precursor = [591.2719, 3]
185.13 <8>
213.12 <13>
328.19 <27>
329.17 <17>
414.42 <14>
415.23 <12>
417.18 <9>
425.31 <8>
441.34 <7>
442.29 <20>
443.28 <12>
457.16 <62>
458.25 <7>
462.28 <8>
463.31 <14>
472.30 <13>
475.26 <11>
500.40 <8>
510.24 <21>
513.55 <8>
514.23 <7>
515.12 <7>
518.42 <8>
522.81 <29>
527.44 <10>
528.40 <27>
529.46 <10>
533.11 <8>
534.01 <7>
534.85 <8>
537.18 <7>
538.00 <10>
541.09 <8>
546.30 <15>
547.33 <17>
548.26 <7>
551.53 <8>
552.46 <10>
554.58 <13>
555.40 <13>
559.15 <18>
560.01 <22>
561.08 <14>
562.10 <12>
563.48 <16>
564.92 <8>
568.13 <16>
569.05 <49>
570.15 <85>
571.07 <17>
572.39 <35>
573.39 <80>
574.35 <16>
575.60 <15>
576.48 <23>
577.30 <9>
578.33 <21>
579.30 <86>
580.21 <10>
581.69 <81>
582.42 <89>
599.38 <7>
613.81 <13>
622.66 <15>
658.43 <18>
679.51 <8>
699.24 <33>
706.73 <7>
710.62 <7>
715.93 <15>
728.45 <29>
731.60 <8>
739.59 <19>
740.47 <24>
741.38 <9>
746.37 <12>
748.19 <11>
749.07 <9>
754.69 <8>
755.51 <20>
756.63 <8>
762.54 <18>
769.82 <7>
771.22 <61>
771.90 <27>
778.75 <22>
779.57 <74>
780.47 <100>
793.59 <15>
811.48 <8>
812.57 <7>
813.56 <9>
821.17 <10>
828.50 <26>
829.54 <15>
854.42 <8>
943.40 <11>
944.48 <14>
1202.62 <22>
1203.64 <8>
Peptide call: LVESVAETDEELM(diox)M(ox)K (confidence 90%)
Modified residues: dioxidation on M13 and oxidation on M14
Molecular formula: C72H122N16O31S2
Calculated mass: 1770.7903 Da
Intensity explained: 28%
Cleavages seen: 11 of 14
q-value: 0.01
From protein: Elongation factor G (fusA, Q18CF4)
Position in protein: 214-228
Taxon: Clostridioides difficile
Observed mass: 1770.794 Da
Residues whose order the peaks leave open: L1-V2, S4-V5, M13-M14
Fragment matches: 457.16: y3, 570.15: y4, 699.24: y5, 828.50: y6, 943.40: y7, 472.30: y7++, 522.81: y8++, 715.93: y12++, 780.47: y13++, 213.12: b2, 528.40: b5, 599.38: b6, 728.45: b7, 944.48: b9, 1202.62: b11, 658.43: b12++, 813.56: b14++, 500.40: a5, 458.25: y3 iso1, 529.46: b5 iso1, 571.07: y4 iso1, 1203.64: b11 iso1

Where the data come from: The sample was sourced from Clostridioides difficile 630. Cytosolic protein from sonicated cells, 14N sample mixed 1:1 with 15N heavy standard, SDS-PAGE with 10 gel slices, in-gel trypsin digestion, iRT peptides; nanoLC C18 80 min gradient, LTQ Orbitrap Velos Pro, top-20 DDA. Sample conditions: strain: 630Δerm; material: cells; extract: cytosolic protein fraction; medium: brain heart infusion (BHI) complex medium; time: early stationary phase; internal standard: 15N-labelled cells grown on 15N-CDCM. For digestion, trypsin was used. MS/MS on LTQ Orbitrap Velos, fragmentation by CID. Fragment masses are of low resolution, good to about 0.5 m/z.